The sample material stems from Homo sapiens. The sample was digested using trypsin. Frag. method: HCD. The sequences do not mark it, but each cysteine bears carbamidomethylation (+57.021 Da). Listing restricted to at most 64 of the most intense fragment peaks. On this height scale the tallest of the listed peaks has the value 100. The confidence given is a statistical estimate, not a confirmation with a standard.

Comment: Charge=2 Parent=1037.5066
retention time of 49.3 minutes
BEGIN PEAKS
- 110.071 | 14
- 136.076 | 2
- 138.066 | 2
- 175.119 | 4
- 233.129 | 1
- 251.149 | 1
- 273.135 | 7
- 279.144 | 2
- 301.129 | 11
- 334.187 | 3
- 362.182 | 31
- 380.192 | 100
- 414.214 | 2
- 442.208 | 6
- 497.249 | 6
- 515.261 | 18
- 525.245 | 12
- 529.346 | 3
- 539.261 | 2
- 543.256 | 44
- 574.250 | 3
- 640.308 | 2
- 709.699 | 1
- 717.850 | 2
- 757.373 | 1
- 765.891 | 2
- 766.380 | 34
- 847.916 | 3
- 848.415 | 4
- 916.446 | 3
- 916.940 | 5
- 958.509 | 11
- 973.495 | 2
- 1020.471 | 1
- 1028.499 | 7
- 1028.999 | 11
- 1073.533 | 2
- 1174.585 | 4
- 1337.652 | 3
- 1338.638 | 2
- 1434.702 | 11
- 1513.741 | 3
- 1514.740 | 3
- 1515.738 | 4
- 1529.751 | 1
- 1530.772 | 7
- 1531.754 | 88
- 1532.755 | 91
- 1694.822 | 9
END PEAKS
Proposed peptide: EIHYPPYTDWNQ(deam)QLLR
P(correct): 60%
Lower-ranked matches: EIHYPPYTDWN(deam)QQLLR (35%)
Positional isomers that this scan does not fully resolve.
Source protein: Aldehyde dehydrogenase family 3 member B2 (ALDH3B2, P48448)
Neutral mass: 2072.999 Da
Peak annotations (best match): [(380.192, "b3+"), (1532.755, "y12+ isotope"), (1531.754, "y12+"), (543.256, "b4+"), (766.380, "y12++"), (362.182, "b3-H2O+"), (515.261, "a4+"), (110.071, "immonium H"), (525.245, "b4-H2O+"), (301.129, "int(HY)"), (1434.702, "y11+"), (958.509, "y7+"), (1028.999, "precursor-NH3++"), (1694.822, "y13+"), (1028.499, "precursor-H2O++"), (273.135, "int(HY-CO)"), (916.940, "y14++ isotope"), (848.415, "y13++ isotope"), (1515.738, "y12-NH3+ isotope"), (1174.585, "y9+"), (175.119, "y1+"), (1514.740, "y12-NH3+"), (1513.741, "y12-H2O+"), (916.446, "y14++"), (529.346, "y4+"), (574.250, "int(PPYTD)"), (1337.652, "y10+"), (847.916, "y13++"), (717.850, "y11++"), (414.214, "int(IHY)"), (1073.533, "y8+"), (640.308, "b5+"), (136.076, "immonium Y"), (251.149, "int(IH)"), (757.373, "y12-H2O++")]